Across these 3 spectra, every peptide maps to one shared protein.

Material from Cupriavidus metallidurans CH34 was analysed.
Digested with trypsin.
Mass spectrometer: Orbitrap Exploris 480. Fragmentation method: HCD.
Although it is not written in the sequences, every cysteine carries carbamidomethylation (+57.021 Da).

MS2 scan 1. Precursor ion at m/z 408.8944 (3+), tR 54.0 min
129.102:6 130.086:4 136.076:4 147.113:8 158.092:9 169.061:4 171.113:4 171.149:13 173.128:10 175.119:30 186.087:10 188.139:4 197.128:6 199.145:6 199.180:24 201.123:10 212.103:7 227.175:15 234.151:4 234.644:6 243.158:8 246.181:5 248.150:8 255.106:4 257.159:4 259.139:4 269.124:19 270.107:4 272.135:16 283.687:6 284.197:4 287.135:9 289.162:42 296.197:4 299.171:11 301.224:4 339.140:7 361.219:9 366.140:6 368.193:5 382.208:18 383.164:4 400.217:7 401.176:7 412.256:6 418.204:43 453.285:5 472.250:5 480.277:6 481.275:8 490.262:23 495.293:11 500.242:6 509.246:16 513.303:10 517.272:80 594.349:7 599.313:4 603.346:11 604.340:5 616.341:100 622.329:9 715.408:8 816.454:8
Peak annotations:
ion	m/z
y1 +R	175.119
y3 +SV	361.219
y4 +E	490.262
y5 +I	603.346
b3 +HSN	339.140
b5 +LG	509.246
b6 +L	622.329
y1-NH3	158.092
y2-NH3	257.159
y4-H2O	472.250
b10-NH3^2	517.272
internal LGL	284.197
Peptide call: HSNLGLIESVR - 0.99

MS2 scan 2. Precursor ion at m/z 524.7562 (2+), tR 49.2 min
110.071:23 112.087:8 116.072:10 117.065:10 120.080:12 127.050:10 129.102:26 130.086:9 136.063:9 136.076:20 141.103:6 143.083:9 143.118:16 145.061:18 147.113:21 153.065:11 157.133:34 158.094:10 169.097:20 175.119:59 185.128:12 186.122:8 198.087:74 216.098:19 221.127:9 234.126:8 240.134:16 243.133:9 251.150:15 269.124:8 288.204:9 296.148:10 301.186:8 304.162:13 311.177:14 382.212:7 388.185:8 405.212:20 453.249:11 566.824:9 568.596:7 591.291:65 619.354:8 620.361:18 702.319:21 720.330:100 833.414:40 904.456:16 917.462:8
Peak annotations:
ion	m/z
y1 +R	175.119
y2 +E	304.162
y3 +T	405.212
y4 +W	591.291
y4^2	296.148
y5 +E	720.330
y6 +L	833.414
y7 +A	904.456
b2 +GS	145.061
b3 +A	216.098
y1-NH3	158.094
y3-NH3	388.185
y5-H2O	702.319
b2-H2O	127.050
b3-H2O	198.087
a2	117.065
internal AL-CO	157.133
internal AL	185.128
internal LE	243.133
imm(R-NH3)	112.087
Peptide call: GSALEWTER - 0.99

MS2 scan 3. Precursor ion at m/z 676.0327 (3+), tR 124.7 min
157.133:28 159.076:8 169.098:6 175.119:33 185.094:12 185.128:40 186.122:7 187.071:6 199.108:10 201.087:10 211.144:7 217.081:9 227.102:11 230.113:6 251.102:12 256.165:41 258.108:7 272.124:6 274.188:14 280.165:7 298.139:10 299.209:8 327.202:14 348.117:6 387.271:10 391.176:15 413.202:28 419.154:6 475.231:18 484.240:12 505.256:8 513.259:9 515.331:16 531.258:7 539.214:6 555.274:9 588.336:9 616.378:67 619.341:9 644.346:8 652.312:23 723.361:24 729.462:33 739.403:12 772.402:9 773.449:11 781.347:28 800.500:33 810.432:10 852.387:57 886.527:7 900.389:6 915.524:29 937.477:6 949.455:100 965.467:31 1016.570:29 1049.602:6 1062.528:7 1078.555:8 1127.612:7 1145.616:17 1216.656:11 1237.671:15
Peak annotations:
ion	m/z
y1 +R	175.119
y2 +V	274.188
y3 +L	387.271
y4 +Q	515.331
y5 +T	616.378
y6 +I	729.462
y7 +A	800.500
y8 +D	915.524
y9 +T	1016.570
y10 +E	1145.616
y11 +A	1216.656
y12^2 +A	644.346
b2 +IA	185.128
b3 +A	256.165
b4 +A	327.202
b8	739.403
b9 +A	810.432
y10-H2O	1127.612
a2	157.133
a4	299.209
internal DA-CO	159.076
internal AP	169.098
internal PS	185.094
internal DA	187.071
internal AE	201.087
internal TD	217.081
internal TQ	230.113
internal DAA	258.108
internal AAE	272.124
internal PSLD	413.202
internal PSLDA	484.240
internal PSLDAA	555.274
Peptide call: IAAAPSLDAAETDAITQLVR - 0.99
Looks chimeric with: HAGGESLEALLPEAFAVCR [z=3] - y4 505.256, y6 723.361, b8 781.347, b9 852.387, y8 949.455, b10 965.467, b11 1078.555

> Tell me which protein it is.
Acetylornithine deacetylase (argE1, Q1LLZ1).

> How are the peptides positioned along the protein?
GSALEWTER (26-34), HSNLGLIESVR (44-54), IAAAPSLDAAETDAITQLVR (325-344).

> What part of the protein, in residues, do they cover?
40 of the 411 residues, or 10%.